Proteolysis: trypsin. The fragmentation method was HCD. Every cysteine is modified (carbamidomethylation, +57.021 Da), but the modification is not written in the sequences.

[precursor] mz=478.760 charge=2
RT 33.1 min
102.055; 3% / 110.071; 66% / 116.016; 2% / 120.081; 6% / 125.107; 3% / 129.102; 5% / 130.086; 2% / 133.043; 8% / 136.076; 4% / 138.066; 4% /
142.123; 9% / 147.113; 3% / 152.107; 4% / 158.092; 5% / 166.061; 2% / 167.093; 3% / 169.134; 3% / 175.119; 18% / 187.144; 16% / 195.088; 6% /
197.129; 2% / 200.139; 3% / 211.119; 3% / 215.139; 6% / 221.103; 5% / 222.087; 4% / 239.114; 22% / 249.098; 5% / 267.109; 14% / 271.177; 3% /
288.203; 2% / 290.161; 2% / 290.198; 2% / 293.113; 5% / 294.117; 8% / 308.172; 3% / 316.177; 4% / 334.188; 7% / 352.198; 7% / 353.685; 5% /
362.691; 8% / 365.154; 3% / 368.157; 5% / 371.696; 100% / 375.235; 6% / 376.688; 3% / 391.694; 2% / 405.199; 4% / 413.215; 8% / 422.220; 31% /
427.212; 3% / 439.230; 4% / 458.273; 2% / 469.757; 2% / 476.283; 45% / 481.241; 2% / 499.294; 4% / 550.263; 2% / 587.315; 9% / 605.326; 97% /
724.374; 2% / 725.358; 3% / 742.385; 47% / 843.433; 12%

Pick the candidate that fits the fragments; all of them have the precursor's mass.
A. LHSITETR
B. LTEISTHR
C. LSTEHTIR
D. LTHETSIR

Best fit: D

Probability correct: 99%
Ions assigned: 175.119 -> y1+ | 288.203 -> y2+ | 375.235 -> y3+ | 476.283 -> y4+ | 605.326 -> y5+ | 742.385 -> y6+ | 371.696 -> y6++ | 843.433 -> y7+ | 422.220 -> y7++ | 215.139 -> b2+ | 352.198 -> b3+ | 481.241 -> b4+ | 158.092 -> y1-NH3+ | 271.177 -> y2-NH3+ | 458.273 -> y4-H2O+ | 587.315 -> y5-H2O+ | 724.374 -> y6-H2O+ | 725.358 -> y6-NH3+ | 362.691 -> y6-H2O++ | 413.215 -> y7-H2O++ | 197.129 -> b2-H2O+ | 334.188 -> b3-H2O+ | 187.144 -> a2+ | 469.757 -> precursor-H2O++ | 211.119 -> TH-CO internal | 221.103 -> TH-H2O internal | 239.114 -> TH internal | 249.098 -> HE-H2O internal | 267.109 -> HE internal | 368.157 -> THE internal | 102.055 -> imm. E | 110.071 -> imm. H